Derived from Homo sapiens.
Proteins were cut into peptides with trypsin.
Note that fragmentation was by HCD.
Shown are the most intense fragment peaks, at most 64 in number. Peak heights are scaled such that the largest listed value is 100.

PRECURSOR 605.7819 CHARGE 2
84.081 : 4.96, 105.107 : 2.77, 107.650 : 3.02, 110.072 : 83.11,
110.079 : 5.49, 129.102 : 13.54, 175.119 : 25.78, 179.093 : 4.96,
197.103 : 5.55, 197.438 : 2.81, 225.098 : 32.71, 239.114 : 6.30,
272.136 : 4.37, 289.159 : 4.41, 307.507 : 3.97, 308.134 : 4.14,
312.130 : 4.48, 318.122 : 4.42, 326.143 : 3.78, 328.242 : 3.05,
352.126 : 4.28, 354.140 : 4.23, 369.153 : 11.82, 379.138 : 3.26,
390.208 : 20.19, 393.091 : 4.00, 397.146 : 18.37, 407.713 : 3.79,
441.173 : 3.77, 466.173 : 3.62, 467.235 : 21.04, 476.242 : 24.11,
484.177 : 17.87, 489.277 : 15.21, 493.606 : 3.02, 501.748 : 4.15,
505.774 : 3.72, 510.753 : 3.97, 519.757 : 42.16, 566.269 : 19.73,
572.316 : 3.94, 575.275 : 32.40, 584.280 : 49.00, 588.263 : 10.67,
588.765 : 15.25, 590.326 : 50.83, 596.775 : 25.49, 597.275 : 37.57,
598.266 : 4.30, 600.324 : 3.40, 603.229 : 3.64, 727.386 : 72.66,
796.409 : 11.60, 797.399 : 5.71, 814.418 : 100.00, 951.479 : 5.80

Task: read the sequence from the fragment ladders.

The neutral mass calculated from the precursor m/z 605.7819 and charge 2+ is 1209.549 Da.

With water plus a proton (19.018) as the starting point, the y ladder from the C-terminus reads:
y1 175.119: +156.101 = R
y2 289.159: +114.040 = N
y3 390.208: +101.049 = T
y4 489.277: +99.069 = V
y5 590.326: +101.049 = T
y6 727.386: +137.060 = H
y7 814.418: +87.032 = S
y8 951.479: +137.061 = H
Last y ion to whole peptide (MH+): 259.08 = an unread stretch

b series, read from the N-terminus, starting from a proton (1.007):
b? 397.146: +396.139 = an unread stretch
b? 484.177: +87.031 = S

Partial sequence: [gap 259.08]HSHTVTNR.

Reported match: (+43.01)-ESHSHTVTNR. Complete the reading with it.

259.08: (+43.01)-ES, 259.080 by calculation
The whole peptide comes to 1209.549 Da, against 1209.549 measured.

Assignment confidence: 0.99
Peaks accounted for: y(1) 175.12; y(2) 289.16; y(3) 390.21; y(4) 489.28; y(5) 590.33; y(6) 727.39; y(7) 814.42; y(7)(2+) 407.71; y(8) 951.48; y(8)(2+) 476.24; y(9)(2+) 519.76; b(3) 397.15; b(4) 484.18; y(2)-NH3 272.14; y(5)-H2O 572.32; y(7)-H2O 796.41; y(7)-NH3 797.40; y(8)-H2O(2+) 467.24; y(9)-H2O(2+) 510.75; b(3)-H2O 379.14; b(4)-H2O 466.17; b(5)-H2O 603.23; a(3) 369.15; precursor-H2O(2+) 596.78; precursor-NH3(2+) 597.28; SH-CO internal 197.10; SH internal 225.10; HT internal 239.11; SHS internal 312.13; immonium H 110.07